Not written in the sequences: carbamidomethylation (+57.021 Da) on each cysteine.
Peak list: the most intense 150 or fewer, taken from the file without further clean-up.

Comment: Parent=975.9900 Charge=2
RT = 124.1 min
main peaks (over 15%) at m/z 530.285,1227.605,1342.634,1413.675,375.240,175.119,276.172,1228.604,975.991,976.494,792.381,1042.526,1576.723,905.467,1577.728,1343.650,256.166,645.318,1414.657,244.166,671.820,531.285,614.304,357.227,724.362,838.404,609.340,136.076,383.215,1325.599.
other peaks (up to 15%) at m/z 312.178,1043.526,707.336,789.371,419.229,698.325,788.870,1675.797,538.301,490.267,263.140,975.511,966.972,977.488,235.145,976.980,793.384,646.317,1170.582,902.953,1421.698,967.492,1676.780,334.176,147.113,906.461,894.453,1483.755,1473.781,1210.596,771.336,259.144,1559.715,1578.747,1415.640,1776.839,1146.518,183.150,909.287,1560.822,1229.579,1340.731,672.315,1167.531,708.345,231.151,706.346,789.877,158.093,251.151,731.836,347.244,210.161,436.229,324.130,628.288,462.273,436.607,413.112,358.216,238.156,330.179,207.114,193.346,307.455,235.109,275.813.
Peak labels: y1 +R (175.119); y2 +H (312.178); y3 +A (383.215); y4 +F (530.285); y5 +D (645.318); y6 +F (792.381); y7 +L (905.467); y8 +H (1042.526); y9 +Q (1170.582); y10 +G (1227.605); y10++ (614.304); y11 +N[+0.9840] (1342.634); y11++ (671.820); y12 +A (1413.675); y12++ (707.336); y13 +Y (1576.723); y13++ (788.870); y14 +V (1675.797); y14++ (838.404); b2 +FK (276.172); b3 +V (375.240); b4 +Y (538.301); b5 +A (609.340); b6 +N[+0.9840] (724.362); b12 (1421.698); b15 +FAH (1776.839); y1-NH3 (158.093); y5-NH3 (628.288); y11-NH3 (1325.599); y12-H2O++ (698.325); y13-NH3 (1559.715); b2-NH3 (259.144); b3-H2O (357.227); b3-NH3 (358.216); a3 (347.244); parent-H2O++ (966.972); parent++ (975.991); internal YA-CO (207.114); internal YA (235.109); internal VY-CO (235.145); internal HL (251.151); internal VY (263.140); internal VYA (334.176); internal GQHL (436.229); internal KVYA (462.273); imm. Y (136.076); y4 iso1 (531.285); y5 iso1 (646.317); y13++ iso1 (789.371); y13++ iso2 (789.877); y6 iso1 (793.384); parent++ iso1 (976.494); y8 iso1 (1043.526); y10 iso1 (1228.604); y13 iso1 (1577.728)
First choice: FKVYAN[+0.9840]GQHLFDFAHR
Assignment confidence: 0.99
Formula: C92H127N25O23; Calculated monoisotopic mass: 1949.9537 Da; Precursor mass error: +6.0 ppm; Share of listed intensity explained: 79%; Backbone bonds with an ion: 14 of 15; Protein match: Galectin-4 (LGALS4, P56470); Position in protein: 285-300; Precursor neutral mass: 1949.965 Da

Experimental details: The analysed material came from Homo sapiens. Conditions of this sample: material: colon mucosa biopsy (sigmoid); clinical group: healthy control; method: nanoLC C18, Q Exactive Plus, positive DDA, label-free. Protease: trypsin. Frag. method: HCD.